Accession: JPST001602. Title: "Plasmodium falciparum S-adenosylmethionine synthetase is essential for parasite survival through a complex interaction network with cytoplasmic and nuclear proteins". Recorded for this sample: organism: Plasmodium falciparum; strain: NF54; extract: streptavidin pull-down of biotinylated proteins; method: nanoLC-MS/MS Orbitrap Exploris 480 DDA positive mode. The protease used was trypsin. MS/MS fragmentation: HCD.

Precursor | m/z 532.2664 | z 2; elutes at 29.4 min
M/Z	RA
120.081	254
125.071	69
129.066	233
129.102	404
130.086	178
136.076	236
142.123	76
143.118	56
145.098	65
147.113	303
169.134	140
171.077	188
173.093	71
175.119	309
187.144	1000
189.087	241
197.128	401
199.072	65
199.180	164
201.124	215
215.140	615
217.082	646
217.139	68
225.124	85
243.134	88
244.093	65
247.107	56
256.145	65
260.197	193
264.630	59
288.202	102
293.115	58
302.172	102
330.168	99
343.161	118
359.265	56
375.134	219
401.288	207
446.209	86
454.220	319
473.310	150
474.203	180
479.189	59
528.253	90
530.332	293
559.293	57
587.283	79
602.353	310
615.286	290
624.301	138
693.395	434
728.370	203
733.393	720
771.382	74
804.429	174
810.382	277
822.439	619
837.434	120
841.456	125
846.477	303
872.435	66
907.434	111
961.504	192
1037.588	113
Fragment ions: 147.113 y1 +K, 624.301 y5, 810.382 y6 +W, 907.434 y7 +P, 454.220 y7(2+), 130.086 y1-NH3, 129.102 a2, 120.081 imm. F
First choice: GVPWDNFTK
Conf.: 99%
PTMs: none | Formula: C50H70N12O14 | Monoisotopic mass: 1062.5134 Da | Precursor mass error: +4.5 ppm | Share of listed intensity explained: 15% | Cleavages seen: 4 of 8 | Measured neutral mass: 1062.518 Da | Order taken from the database: G1-V2, D5-T8
Another precursor seems to contribute: TDLMENVIK/2 at m/z 531.78, with 217.082 b2, 260.197 y2, 330.168 b3, 359.265 y3, 473.310 y4, 602.353 y5, 733.393 y6, 846.477 y7, 961.504 y8